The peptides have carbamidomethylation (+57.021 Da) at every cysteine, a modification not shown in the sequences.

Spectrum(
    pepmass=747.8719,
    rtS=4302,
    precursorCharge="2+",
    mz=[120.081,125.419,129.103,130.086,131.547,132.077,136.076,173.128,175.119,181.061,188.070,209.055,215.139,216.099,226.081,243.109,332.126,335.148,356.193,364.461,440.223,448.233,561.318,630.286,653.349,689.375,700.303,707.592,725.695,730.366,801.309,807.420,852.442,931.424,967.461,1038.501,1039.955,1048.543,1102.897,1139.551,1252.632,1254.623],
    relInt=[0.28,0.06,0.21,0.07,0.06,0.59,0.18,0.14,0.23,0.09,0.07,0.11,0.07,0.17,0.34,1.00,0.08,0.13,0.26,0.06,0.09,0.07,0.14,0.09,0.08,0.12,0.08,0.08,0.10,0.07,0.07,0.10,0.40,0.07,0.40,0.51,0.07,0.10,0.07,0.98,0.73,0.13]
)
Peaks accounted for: y1 +R 175.12 | y2 +C 335.15 | y3 +L 448.23 | y4 +L 561.32 | y5 +Q 689.38 | y6 +Y 852.44 | y7 +D 967.46 | y8 +A 1038.50 | y9 +T 1139.55 | y10 +L 1252.63 | b2 +NQ 243.11 | b3 +L 356.19 | b2-NH3 226.08 | int. LT 215.14 | immonium Y 136.08
Plausible peptides:
* NQLTADYQLLCR (prob. 99%)
Molecular formula: C63H103N19O21S | Theoretical neutral mass: 1493.7297 Da | Error: -0.3 ppm | Intensity explained: 63% | Cleavages seen: 10 of 11 | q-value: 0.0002

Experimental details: The protein sample was treated with trypsin for digestion. Measured on Q Exactive HF.